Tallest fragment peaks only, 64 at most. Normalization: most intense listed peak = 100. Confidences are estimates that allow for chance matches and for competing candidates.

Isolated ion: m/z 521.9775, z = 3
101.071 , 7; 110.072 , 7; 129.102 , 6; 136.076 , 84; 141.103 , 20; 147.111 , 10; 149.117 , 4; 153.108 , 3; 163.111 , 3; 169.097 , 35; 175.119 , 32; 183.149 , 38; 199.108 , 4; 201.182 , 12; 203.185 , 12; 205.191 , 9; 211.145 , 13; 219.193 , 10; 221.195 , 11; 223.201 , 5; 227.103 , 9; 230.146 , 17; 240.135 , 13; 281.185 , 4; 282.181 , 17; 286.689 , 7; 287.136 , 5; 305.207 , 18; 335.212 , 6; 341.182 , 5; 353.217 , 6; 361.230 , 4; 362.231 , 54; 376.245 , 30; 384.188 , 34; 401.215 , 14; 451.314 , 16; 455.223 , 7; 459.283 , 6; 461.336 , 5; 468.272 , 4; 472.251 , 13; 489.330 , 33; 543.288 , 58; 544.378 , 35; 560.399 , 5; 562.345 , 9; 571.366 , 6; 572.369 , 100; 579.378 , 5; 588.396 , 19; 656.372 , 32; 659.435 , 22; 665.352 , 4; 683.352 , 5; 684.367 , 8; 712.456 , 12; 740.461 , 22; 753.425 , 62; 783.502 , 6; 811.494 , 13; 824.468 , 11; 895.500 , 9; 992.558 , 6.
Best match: [iTRAQ8plex]-GPLPAAPLAAPER
Chance of being right: 0.99
Monoisotopic mass: 1562.9087 Da | Share of listed intensity explained: 61% | Cleavages seen: 11 of 12 | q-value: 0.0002 | Protein's organism: Capra hircus
Peak assignments:
141.103	internal-PA-CO
169.097	internal-PA
175.119	y1
183.149	internal-PL-CO
199.108	internal-PE-CO
211.145	internal-PL
227.103	internal-PE
240.135	internal-PAA
282.181	internal-LPA
287.136	y2-NH3
353.217	internal-LPAA
362.231	b1
384.188	y3-NH3
401.215	y3
455.223	y4-NH3
459.283	b2
472.251	y4
543.288	y5
544.378	a3
572.369	b3
656.372	y6
740.461	b5
753.425	y7
783.502	a6
811.494	b6
824.468	y8
895.500	y9
992.558	y10

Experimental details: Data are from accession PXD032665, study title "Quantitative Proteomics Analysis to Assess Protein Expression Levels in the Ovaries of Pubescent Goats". Sample organism: Capra hircus. Proteolysis: trypsin. Acquisition instrument: Q Exactive HF.